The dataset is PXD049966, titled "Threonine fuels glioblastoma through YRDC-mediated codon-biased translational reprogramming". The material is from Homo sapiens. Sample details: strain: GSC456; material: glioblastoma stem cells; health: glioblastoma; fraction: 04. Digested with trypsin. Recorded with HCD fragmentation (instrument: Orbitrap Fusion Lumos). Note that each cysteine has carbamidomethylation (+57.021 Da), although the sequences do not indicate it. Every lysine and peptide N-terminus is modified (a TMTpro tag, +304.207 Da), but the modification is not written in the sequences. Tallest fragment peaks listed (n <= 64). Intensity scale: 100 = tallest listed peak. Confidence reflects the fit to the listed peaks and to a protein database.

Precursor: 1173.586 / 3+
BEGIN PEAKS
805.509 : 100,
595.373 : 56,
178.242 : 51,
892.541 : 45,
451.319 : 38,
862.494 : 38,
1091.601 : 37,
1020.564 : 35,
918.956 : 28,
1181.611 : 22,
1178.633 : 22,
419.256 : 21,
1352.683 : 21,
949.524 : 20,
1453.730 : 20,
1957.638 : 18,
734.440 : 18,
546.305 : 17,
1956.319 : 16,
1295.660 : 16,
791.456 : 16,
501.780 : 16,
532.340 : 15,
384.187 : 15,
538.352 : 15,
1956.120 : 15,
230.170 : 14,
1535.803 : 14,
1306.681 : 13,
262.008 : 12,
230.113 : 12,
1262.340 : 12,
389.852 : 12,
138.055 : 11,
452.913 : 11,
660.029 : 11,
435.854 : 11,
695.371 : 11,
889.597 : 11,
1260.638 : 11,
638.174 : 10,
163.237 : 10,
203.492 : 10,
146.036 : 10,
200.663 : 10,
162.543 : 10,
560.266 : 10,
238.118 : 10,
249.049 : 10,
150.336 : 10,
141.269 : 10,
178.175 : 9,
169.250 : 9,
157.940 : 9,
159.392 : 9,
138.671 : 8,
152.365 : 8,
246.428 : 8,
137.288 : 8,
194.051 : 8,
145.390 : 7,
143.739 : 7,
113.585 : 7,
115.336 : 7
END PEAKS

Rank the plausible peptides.
NITTGASAASQTQM(+15.99)PTGQTGNCESPLGSK
Confidence: very high, 99%

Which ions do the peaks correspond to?
805.51	y5
595.37	y3
892.54	y6
451.32	y1
862.49	b6
1091.60	b9
1020.56	b8
918.96	y15 2+
1181.61	y8
1178.63	b10
419.26	b1
1352.68	y10
949.52	b7
1453.73	y11
734.44	b4
1295.66	y9
791.46	b5
532.34	b2
384.19	int PTGQ
538.35	y2
1535.80	b13
1306.68	b11
230.11	int QT

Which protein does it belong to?
Signal-induced proliferation-associated 1-like protein 2 (SIPA1L2, Q9P2F8), residues 356 to 384.

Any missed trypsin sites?
It has none.